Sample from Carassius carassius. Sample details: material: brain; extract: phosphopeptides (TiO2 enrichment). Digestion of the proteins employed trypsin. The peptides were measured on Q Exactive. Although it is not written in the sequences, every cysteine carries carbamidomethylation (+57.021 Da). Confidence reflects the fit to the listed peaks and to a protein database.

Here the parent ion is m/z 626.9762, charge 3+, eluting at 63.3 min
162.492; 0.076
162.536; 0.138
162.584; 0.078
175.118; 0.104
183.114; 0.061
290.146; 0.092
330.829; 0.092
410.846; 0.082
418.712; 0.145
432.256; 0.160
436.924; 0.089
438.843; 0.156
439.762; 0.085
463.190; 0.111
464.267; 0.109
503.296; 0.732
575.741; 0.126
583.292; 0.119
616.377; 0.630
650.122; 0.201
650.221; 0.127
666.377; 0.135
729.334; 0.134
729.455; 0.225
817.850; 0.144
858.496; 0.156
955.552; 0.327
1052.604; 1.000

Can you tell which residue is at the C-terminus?
R, that is, arginine.

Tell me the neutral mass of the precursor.
M = (m/z − 1.00728) × 3 = 1877.907 Da.

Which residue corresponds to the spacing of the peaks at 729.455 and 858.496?
Subtraction gives 129.041, which matches the residue mass of glutamate (E) (129.043).

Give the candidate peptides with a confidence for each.
RKS[Phospho]MDEPPEIIAGVTR
Estimated probability: 99%

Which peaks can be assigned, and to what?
{"175.118": "y1", "432.256": "y4", "503.296": "y5", "616.377": "y6", "729.455": "y7", "858.496": "y8", "955.552": "y9", "1052.604": "y10", "575.741": "b9^2+", "729.334": "b6-H3PO4", "583.292": "b10-H3PO4^2+"}

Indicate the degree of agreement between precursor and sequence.
The computed m/z is 626.9763; the error is therefore -0.1 ppm.

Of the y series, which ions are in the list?
y1, y4, y5, y6, y7, y8, y9 and y10.